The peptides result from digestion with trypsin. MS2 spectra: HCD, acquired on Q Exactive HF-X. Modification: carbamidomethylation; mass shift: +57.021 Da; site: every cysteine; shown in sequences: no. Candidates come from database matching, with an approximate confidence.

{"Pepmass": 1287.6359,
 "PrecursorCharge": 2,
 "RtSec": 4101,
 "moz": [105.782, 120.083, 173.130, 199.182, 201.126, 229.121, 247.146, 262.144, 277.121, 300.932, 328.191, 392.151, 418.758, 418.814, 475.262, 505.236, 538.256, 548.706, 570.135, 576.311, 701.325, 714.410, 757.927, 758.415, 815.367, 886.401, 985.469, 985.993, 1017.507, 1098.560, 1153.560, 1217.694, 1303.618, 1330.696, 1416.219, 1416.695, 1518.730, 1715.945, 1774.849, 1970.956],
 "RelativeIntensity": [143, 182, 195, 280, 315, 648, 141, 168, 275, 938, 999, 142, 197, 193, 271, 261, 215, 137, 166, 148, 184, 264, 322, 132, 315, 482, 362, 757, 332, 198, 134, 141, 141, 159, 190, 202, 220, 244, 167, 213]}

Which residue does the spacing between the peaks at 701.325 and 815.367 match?
The gap equals 114.042 and corresponds to asparagine (N), which has a residue mass of 114.043.

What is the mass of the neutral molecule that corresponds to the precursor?
Result 2573.257 Da; calc: (m/z − 1.00728) × 2.

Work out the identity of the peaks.
262.14  y2
538.26  y4
701.33  y5
815.37  y6
886.40  y7
985.47  y8
1098.56  y9
1518.73  y12
1774.85  y15
1970.96  y17
985.99  y17²⁺
229.12  b2
328.19  b3
475.26  b4
201.13  a2
247.15  internal VF
277.12  internal FE
392.15  internal FED
120.08  F immonium

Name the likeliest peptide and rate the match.
- DLVFEPVGAQYEQIVANYFEDK - 99%

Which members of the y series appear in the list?
y2, y4, y5, y6, y7, y8, y9, y12, y15 and y17.

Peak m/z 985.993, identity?
Peak m/z 985.993 -> y17²⁺: the last 17 residues (PVGAQYEQIVANYFEDK), charge 2+.